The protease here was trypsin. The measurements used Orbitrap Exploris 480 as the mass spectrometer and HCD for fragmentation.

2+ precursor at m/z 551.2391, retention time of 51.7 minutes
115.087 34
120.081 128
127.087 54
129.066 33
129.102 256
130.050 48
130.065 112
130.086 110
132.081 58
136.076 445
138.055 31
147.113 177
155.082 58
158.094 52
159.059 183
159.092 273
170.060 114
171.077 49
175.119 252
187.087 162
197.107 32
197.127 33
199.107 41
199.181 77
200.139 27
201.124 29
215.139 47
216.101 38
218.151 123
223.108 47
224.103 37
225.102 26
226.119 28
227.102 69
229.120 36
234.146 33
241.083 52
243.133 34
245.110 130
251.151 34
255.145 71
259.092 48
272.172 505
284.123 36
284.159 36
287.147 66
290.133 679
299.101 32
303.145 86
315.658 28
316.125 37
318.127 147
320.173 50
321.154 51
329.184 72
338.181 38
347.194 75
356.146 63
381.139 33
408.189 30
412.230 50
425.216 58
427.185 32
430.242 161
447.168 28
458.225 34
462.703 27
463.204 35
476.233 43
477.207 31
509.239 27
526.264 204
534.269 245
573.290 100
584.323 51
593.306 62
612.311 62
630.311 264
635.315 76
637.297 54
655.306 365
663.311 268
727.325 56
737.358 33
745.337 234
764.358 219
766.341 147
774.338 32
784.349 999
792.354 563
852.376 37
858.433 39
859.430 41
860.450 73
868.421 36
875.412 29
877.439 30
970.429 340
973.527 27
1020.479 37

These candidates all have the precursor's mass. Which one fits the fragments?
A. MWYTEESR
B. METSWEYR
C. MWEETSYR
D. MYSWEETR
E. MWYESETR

Candidate C. Ion types: b and y; matched: 4 for A, 3 for B, 9 for C, 2 for D and 4 for E.

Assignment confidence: confident
Fragment matches: Imm-Y (136.076) | y1-NH3 (158.094) | Imm-W (159.092) | y1 (175.119) | a2 (290.133) | b2 (318.127) | y2-NH3 (321.154) | y2 (338.181) | y3-NH3 (408.189) | y3 (425.216) | b3 (447.168) | y7-NH3²⁺ (477.207) | y4-NH3 (509.239) | y4 (526.264) | y5-H2O (637.297) | y5 (655.306) | y6-H2O (766.341) | y6 (784.349) | y7 (970.429)
Likely co-fragmented peptide: YRVDEELDGPEEAK (3+, m/z 550.59): y1 (147.113) | y2 (218.151) | b2 (320.173) | y3 (347.194) | y4 (476.233) | b4 (534.269) | y5 (573.290) | y6 (630.311) | b5 (663.311) | y7 (745.337) | b6 (792.354)